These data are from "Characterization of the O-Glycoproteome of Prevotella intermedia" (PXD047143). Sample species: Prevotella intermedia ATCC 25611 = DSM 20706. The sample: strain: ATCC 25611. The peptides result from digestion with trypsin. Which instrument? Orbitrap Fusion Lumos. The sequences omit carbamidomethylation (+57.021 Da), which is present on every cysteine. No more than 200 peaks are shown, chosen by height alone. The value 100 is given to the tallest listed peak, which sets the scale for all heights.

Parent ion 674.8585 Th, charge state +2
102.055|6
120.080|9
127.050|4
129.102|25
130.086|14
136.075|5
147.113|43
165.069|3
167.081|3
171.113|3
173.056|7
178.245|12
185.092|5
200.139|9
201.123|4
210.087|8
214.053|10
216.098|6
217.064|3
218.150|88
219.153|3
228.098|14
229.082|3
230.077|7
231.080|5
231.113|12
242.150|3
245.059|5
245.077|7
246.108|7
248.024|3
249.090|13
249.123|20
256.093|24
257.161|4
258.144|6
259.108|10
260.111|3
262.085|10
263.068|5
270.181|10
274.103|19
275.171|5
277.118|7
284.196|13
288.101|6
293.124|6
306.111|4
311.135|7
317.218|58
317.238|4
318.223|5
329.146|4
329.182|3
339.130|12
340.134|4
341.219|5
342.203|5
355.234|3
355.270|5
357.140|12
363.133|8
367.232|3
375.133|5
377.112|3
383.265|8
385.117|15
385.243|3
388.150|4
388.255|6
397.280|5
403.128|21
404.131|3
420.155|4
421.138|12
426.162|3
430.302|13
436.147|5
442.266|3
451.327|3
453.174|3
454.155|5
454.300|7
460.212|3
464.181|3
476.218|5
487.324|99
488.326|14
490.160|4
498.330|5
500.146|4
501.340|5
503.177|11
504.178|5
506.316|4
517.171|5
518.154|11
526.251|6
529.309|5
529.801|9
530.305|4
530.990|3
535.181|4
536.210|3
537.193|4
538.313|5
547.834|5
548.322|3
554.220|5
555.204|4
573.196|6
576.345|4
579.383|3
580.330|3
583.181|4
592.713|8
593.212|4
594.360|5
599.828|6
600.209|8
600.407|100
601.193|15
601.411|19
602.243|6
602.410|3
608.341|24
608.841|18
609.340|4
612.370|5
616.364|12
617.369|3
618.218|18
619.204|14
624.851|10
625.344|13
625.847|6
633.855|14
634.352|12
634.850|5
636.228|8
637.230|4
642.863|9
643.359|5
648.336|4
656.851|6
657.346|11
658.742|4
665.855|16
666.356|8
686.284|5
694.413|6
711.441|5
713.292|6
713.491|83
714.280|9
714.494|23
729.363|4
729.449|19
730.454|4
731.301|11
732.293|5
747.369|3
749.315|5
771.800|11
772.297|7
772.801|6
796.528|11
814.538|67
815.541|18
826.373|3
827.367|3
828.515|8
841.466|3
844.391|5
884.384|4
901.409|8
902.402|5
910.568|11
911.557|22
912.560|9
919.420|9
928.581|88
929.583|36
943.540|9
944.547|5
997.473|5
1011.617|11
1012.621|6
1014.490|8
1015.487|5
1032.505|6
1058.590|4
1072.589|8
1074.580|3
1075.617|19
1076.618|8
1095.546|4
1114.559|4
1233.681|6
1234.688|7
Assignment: N[Deamidated]GTM[Oxidation]NTILGLVAK (confident, 99%)
Mods: deamidation on N1 and oxidation on M4; Chemical formula: C57H101N15O20S; Mass error: -3.2 ppm; Share of listed intensity explained: 67%; Bonds covered: 12 of 12; Species: Prevotella intermedia; Neutral mass: 1347.702 Da; Order taken from the database: none
Assignments: 129.10 [y1-H2O+], 130.09 [y1-NH3+], 147.11 [y1+], 171.11 [int LG], 173.06 [b2+], 200.14 [y2-H2O+], 201.12 [y2-NH3+], 216.10 [int NT], 218.15 [y2+], 219.15 [y2+ isotope], 231.08 [int TM[Oxidation]-H2O], 246.11 [a3+], 249.09 [int TM[Oxidation]], 256.09 [b3-H2O+], 262.09 [int M[Oxidation]N], 270.18 [int GLV], 274.10 [b3+], 284.20 [int ILG], 288.10 [int GTM[Oxidation]-H2O], 306.11 [int GTM[Oxidation]], 317.22 [y3+], 318.22 [y3+ isotope], 329.18 [int NTI], 341.22 [int GLVA], 357.14 [b4-CH4SO+], 363.13 [int TM[Oxidation]N], 383.27 [int LGLV], 385.24 [int TILG], 397.28 [int ILGL], 403.13 [b4-H2O+], 404.13 [b4-H2O+ isotope], 420.16 [int GTM[Oxidation]N], 421.14 [b4+], 430.30 [y4+], 442.27 [int NTIL], 464.18 [int TM[Oxidation]NT], 476.22 [int M[Oxidation]NTI], 487.32 [y5+], 488.33 [y5+ isotope], 506.32 [y10-CH4SO++], 517.17 [b5-H2O+], 518.15 [b5-NH3+], 529.31 [y10-H2O++], 529.80 [y10-NH3++], 530.31 [y10-NH3++ isotope], 535.18 [b5+], 538.31 [y10++], 600.41 [y6+], 601.41 [y6+ isotope], 602.41 [y6+ 2nd isotope], 608.34 [y12-H2O++], 608.84 [y12-H2O++ isotope], 609.34 [y12-H2O++ 2nd isotope], 618.22 [b6-H2O+], 619.20 [b6-NH3+], 636.23 [b6+], 637.23 [b6+ isotope], 642.86 [precursor-CH4SO++], 643.36 [precursor-CH4SO++ isotope], 665.86 [precursor-H2O++], 666.36 [precursor-H2O++ isotope], 713.49 [y7+], 714.49 [y7+ isotope], 731.30 [b7-H2O+], 732.29 [b7-NH3+], 749.32 [b7+], 796.53 [y8-H2O+], 814.54 [y8+], 815.54 [y8+ isotope], 844.39 [b8-H2O+], 901.41 [b9-H2O+], 910.57 [y9-H2O+], 911.56 [y9-NH3+], 912.56 [y9-NH3+ isotope], 919.42 [b9+], 928.58 [y9+], 929.58 [y9+ isotope], 1011.62 [y10-CH4SO+], 1012.62 [y10-CH4SO+ isotope], 1014.49 [b10-H2O+], 1015.49 [b10-H2O+ isotope], 1032.51 [b10+], 1058.59 [y10-NH3+], 1075.62 [y10+], 1076.62 [y10+ isotope], 1233.68 [y12+], 1234.69 [y12+ isotope]